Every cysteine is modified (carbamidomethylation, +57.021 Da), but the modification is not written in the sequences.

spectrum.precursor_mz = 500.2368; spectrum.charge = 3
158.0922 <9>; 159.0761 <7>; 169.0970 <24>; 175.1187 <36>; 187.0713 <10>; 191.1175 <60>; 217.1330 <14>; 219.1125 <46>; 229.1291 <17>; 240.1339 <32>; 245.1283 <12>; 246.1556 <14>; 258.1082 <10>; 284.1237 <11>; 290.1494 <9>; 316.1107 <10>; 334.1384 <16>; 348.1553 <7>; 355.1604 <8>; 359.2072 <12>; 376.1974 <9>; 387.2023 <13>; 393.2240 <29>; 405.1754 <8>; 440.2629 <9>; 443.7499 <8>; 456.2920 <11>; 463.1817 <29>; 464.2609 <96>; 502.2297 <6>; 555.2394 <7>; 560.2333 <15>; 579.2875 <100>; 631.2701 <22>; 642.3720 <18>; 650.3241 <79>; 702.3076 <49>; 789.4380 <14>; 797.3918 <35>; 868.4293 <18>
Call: FAEDPAAFADAFAR
Probability: 99%
Modifications: none
Monoisotopic mass: 1497.6888 Da
Mass error: -0.2 ppm
Bonds covered: 12 of 13
Protein: Catalase-peroxidase (katG, Q5LLG6)
Taxon: Ruegeria pomeroyi
Neutral mass: 1497.689 Da
Explained peaks: 175.1187 [y(1)]; 246.1556 [y(2)]; 393.2240 [y(3)]; 464.2609 [y(4)]; 579.2875 [y(5)]; 290.1494 [y(5)++]; 650.3241 [y(6)]; 797.3918 [y(7)]; 868.4293 [y(8)]; 219.1125 [b(2)]; 348.1553 [b(3)]; 463.1817 [b(4)]; 560.2333 [b(5)]; 631.2701 [b(6)]; 702.3076 [b(7)]; 158.0922 [y(1)-NH3]; 229.1291 [y(2)-NH3]; 376.1974 [y(3)-NH3]; 191.1175 [a(2)]; 159.0761 [int AD-CO]; 169.0970 [int PA]; 187.0713 [int AD]; 240.1339 [int PAA]; 258.1082 [int ADA]; 284.1237 [int DPA]; 316.1107 [int AED]; 334.1384 [int FAD]; 355.1604 [int DPAA]; 387.2023 [int PAAF]; 405.1754 [int AFAD]

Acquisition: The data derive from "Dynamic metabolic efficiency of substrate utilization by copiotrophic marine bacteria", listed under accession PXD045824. Species listed for the study: Alteromonas macleodii and Ruegeria pomeroyi DSS-3. Peptides were produced with trypsin as the protease. Instrument = Orbitrap Fusion.